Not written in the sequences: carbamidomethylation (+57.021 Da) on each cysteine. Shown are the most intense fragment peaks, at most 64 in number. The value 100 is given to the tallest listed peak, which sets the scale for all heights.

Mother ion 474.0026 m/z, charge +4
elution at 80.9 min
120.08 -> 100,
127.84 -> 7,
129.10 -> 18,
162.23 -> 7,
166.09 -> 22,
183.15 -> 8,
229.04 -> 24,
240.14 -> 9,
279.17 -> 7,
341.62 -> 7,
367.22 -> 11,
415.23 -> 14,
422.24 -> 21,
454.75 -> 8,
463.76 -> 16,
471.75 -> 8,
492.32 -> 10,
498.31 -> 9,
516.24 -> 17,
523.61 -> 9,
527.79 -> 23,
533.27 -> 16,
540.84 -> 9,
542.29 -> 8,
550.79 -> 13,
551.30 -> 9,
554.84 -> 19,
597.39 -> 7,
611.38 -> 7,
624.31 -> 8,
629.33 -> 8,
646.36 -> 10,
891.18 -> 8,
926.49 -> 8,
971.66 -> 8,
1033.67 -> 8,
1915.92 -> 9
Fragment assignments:
- 120.08: imm. F
- 166.09: y1
- 240.14: b2-H2O
- 279.17: y2
- 415.23: y7^2+
- 454.75: y8-H2O^2+
- 463.76: y8^2+
- 516.24: b4-NH3
- 533.27: b4
- 550.79: y10^2+
- 624.31: y11^2+
- 629.33: b5-NH3
- 646.36: b5
- 926.49: y8
Putative peptide: KEFQLFSSPHGKDLLF [high, 90%]
Modifications: none
Elemental formula: C90H133N21O24
Calculated mass: 1891.9832 Da
Share of listed intensity explained: 50%
Cleavages seen: 7 of 15
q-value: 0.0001
Source protein: Serotransferrin (TF, P02787)
Residues: 299-314
Order taken from the database: K1-Q4, H10-L14

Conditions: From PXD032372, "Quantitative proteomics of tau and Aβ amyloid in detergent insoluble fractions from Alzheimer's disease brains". The sample material stems from Homo sapiens. Experimental condition: material: frontal cortex; clinical group: Alzheimer's disease. Proteins were subjected to digestion with Lys-N. Instrument = Orbitrap Eclipse; fragmentation = HCD.